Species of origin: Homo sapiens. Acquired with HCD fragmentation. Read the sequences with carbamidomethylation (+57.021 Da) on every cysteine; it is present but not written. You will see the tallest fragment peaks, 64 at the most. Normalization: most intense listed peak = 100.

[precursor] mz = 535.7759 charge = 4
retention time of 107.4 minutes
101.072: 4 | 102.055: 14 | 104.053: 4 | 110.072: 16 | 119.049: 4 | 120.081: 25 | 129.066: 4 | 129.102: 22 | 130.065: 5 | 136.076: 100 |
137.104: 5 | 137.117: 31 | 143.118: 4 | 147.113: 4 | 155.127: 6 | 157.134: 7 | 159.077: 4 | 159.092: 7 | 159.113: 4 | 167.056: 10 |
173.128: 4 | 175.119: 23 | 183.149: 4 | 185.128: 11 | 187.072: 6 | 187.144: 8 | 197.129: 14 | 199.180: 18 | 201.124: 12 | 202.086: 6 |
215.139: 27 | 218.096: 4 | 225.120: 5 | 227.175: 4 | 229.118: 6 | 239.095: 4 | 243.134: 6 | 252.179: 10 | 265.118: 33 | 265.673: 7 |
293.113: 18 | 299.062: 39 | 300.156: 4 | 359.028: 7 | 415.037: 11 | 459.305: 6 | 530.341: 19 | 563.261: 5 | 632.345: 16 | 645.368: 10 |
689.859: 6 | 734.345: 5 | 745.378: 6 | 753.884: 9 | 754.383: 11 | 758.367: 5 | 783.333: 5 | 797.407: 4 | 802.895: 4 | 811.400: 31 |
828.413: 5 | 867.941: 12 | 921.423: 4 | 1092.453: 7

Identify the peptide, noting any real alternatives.
YELIDQDARDLYDAGVKR (0.99)

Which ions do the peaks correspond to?
ion	m/z
y(1)	175.119
y(4)	459.305
y(5)	530.341
y(5)(2+)	265.673
y(6)	645.368
y(11)(2+)	632.345
y(12)(2+)	689.859
y(13)(2+)	753.884
y(14)(2+)	811.400
y(15)(2+)	867.941
b(2)	293.113
y(13)-17(2+)	745.378
a(2)	265.118
int. AG	129.066
int. DA-28	159.077
int. DA	187.072
int. LI-28	199.180
int. ID-28	201.124
int. EL-28	215.139
int. LI	227.175
int. ID	229.118
int. EL	243.134
immonium Q	101.072
immonium E	102.055
immonium Y	136.076
y(13)(2+) iso1	754.383

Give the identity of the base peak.
The ion at m/z 136.076 is immonium Y, corresponding to the immonium ion of tyrosine.

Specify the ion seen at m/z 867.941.
That peak, m/z 867.941, is y(15)(2+): the last 15 residues (IDQDARDLYDAGVKR), charge 2+.